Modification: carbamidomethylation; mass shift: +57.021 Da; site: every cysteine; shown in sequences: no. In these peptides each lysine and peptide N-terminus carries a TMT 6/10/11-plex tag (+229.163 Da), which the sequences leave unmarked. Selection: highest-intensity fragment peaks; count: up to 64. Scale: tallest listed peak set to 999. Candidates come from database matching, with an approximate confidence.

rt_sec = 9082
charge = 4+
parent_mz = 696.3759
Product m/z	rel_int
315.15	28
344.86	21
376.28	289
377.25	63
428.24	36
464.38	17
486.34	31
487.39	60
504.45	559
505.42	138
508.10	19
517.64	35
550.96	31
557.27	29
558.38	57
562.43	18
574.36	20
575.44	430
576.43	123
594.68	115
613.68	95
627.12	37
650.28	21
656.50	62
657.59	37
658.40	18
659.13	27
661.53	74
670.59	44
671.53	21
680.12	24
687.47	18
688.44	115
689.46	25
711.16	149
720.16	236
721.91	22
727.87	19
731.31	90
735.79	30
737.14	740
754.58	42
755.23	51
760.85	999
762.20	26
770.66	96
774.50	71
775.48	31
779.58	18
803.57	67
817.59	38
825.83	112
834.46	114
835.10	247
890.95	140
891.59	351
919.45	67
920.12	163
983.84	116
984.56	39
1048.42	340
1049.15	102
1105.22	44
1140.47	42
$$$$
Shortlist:
1. CSLALPHDESVTQLGQELAQK, 0.99
Modified residues: only the fixed ones
Elemental formula: C114[13C]8H202N30[15N]2O39S
Theoretical neutral mass: 2781.4737 Da
Share of listed intensity explained: 46%
Protein match: Zinc finger CCCH domain-containing protein 7B (ZC3H7B, Q9UGR2)
Location: 142-162
Precursor neutral mass: 2781.474 Da
Residues the ladder does not order: C1-L5, P6-V11
Ions assigned: 376.28: y1, 504.45: y2, 575.44: y3, 688.44: y4, 344.86: y4^2, 817.59: y5, 774.50: b5, 720.16: b11^2, 770.66: b12^2, 834.46: b13^2, 890.95: b14^2, 919.45: b15^2, 983.84: b16^2, 1048.42: b17^2, 486.34: y2-18, 487.39: y2-17, 984.56: y7-18, 711.16: b11-18^2, 825.83: b13-18^2 or b13-17^2, 377.25: y1 isotope, 505.42: y2 isotope, 576.43: y3 isotope, 689.46: y4 isotope, 775.48: b5 isotope

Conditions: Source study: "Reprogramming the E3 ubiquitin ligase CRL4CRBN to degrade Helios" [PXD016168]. The analysed material came from Homo sapiens. Conditions of this sample: run type: fraction series; strain: Jurkat; material: cells; health: T-cell acute lymphoblastic leukemia cell line; time: 4 hours; tmt channels: vehicle (DMSO) x3, ALV1 1 µM, ALV2 1 µM; fraction: 10. Protein digestion was performed with trypsin. Mass spectrometer: Orbitrap Fusion Lumos. Fragmentation method: CID. The fragment scans are low resolution (about ±0.5 m/z).